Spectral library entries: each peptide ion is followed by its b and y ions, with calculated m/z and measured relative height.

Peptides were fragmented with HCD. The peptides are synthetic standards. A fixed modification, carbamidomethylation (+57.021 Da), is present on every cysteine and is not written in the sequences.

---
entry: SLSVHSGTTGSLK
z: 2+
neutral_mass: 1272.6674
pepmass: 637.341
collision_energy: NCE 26
m_z: [147.113, 201.123, 260.197, 288.155, 347.229, 387.224, 404.250, 435.719, 444.233, 493.767, 505.298, 507.746, 524.283, 537.283, 593.825, 606.346, 611.315, 663.367, 750.399, 769.384, 870.432, 887.458, 927.453, 986.527, 1014.485, 1073.559, 1127.569]
rel_int: [17, 19, 6, 26, 4, 5, 3, 3, 84, 28, 6, 3, 28, 100, 10, 4, 14, 29, 75, 5, 4, 97, 4, 11, 10, 30, 12]
assignment: ["y1", "b2", "y2", "b3", "y3", "b4", "y4", "b9++", "y9++", "y10++", "y5", "b11++", "b5", "y11++", "y12++", "y6", "b6", "y7", "y8", "b8", "b9", "y9", "b10", "y10", "b11", "y11", "b12"]

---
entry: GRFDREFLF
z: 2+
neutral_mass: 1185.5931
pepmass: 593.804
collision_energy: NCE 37
m_z: [166.086, 214.130, 279.170, 316.667, 361.198, 381.188, 426.239, 454.722, 476.225, 511.264, 565.293, 632.326, 711.382, 761.369, 826.409, 908.437, 973.478, 1021.521]
rel_int: [100, 37, 45, 56, 9, 81, 1, 62, 92, 37, 13, 3, 48, 2, 36, 4, 54, 1]
assignment: ["y1", "b2", "y2", "b5++", "b3", "b6++", "y3", "b7++", "b4", "b8++", "y8++", "b5", "y5", "b6", "y6", "b7", "y7", "b8"]

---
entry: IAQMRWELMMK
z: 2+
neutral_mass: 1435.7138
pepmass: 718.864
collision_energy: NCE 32
m_z: [147.113, 185.128, 278.153, 313.187, 409.194, 444.228, 458.229, 514.771, 522.278, 580.291, 600.329, 626.804, 662.322, 786.408, 837.400, 915.451, 993.501, 1028.535, 1124.541, 1159.575, 1252.600, 1290.616, 1323.637]
rel_int: [64, 9, 77, 7, 22, 7, 18, 12, 17, 2, 9, 9, 22, 5, 4, 75, 6, 85, 13, 100, 14, 40, 9]
assignment: ["y1", "b2", "y2", "b3", "y3", "b4", "b7++", "b8++", "y4", "b9++", "b5", "y9++", "y10++", "b6", "y6", "b7", "y7", "b8", "y8", "b9", "y9", "b10", "y10"]

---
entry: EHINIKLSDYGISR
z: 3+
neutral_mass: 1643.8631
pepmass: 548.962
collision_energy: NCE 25
m_z: [175.119, 262.151, 267.109, 298.164, 368.211, 375.235, 380.193, 399.193, 424.753, 432.257, 455.735, 468.269, 494.236, 519.783, 525.783, 576.325, 595.320, 607.314, 607.320, 633.346, 689.888, 710.347, 735.415, 758.418, 797.379, 910.463, 1038.558]
rel_int: [2, 4, 41, 4, 1, 5, 16, 1, 11, 32, 6, 3, 6, 24, 13, 12, 38, 22, 22, 57, 100, 21, 6, 1, 46, 28, 4]
assignment: ["y1", "y2", "b2", "y5++", "b6++", "y3", "b3", "y7++", "b7++", "y4", "y8++", "b8++", "b4", "y9++", "b9++", "y10++", "y5", "b10++", "b5", "y11++", "y12++", "y6", "b6", "y13++", "y7", "y8", "y9"]

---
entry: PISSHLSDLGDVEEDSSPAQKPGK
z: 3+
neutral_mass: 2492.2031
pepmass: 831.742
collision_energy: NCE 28
m_z: [147.113, 211.144, 301.187, 363.219, 429.282, 450.251, 522.267, 561.775, 635.351, 675.830, 686.341, 725.430, 772.365, 797.865, 812.462, 841.381, 899.495, 950.494, 1014.521, 1098.524, 1122.543, 1142.040, 1143.564, 1272.607]
rel_int: [37, 23, 73, 20, 34, 22, 26, 91, 25, 36, 36, 100, 22, 30, 35, 23, 30, 27, 41, 27, 61, 31, 48, 27]
assignment: ["y1", "b2", "y3", "y7++", "y4", "y9++", "b5", "b11++", "b6", "b13++", "y13++", "y7", "y15++", "b15++", "y8", "b16++", "y9", "b9", "y10", "y21++", "b11", "y22++", "y11", "y12"]